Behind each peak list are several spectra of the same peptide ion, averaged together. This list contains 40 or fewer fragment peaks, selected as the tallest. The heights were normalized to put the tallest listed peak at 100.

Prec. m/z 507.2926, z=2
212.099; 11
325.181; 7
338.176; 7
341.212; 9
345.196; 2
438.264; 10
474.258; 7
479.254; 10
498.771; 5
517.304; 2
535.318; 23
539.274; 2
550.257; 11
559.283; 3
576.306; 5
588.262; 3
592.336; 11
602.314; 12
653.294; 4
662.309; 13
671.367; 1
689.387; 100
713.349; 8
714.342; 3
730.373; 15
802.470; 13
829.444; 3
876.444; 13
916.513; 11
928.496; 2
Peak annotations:
341.21	y3 +PPK
438.26	y4 +P
535.32	y5 +P
592.34	y6 +G
689.39	y7 +P
345.20	y7^2
802.47	y8 +I
916.51	y9 +N
212.10	b2 +PN
325.18	b3 +I
479.25	b5 +PG
576.31	b6 +P
559.28	b6-NH3
498.77	p-NH3^2
Peptide call: PNIPGPPPPK
Reliability: 0.99
Mods: none
Elemental formula: C48H76N12O12
Bonds covered: 7 of 9
Residues the ladder does not order: P8-K10

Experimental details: Species: Zea mays. Tandem mass spectra were obtained by CID.